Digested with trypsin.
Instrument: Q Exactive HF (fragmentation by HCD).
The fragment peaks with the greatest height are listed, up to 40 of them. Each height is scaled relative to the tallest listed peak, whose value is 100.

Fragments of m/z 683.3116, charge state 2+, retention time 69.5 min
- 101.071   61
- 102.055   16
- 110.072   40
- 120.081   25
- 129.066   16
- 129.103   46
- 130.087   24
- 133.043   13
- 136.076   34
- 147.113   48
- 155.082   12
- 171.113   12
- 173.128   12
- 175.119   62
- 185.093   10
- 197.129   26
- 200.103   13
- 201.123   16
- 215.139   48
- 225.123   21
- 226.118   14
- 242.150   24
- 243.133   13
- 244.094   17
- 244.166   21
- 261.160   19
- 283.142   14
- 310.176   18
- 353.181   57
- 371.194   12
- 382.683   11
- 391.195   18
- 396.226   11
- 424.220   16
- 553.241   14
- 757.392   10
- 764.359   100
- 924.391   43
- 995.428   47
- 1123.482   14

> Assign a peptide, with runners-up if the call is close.
ELQAC[Carbamidomethyl]PFESER (prob. 99%)

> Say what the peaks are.
764.359 [y6]; 175.119 [y1]; 101.071 [immonium Q]; 353.181 [b3-H2O]; 215.139 [a2]; 995.428 [y8]; 924.391 [y7]; 120.081 [immonium F]; 242.150 [internal-LQ]; 225.123 [b2-H2O]; 391.195 [y3]; 424.220 [b4-H2O]; 102.055 [a1]; 1123.482 [y9]; 553.241 [y9-H2O^2+]; 200.103 [internal-QA]; 133.043 [immonium C(cam)]; 243.133 [b2]; 371.194 [b3]; 382.683 [y6^2+]

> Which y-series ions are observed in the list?
y1, y3, y6, y7, y8 and y9.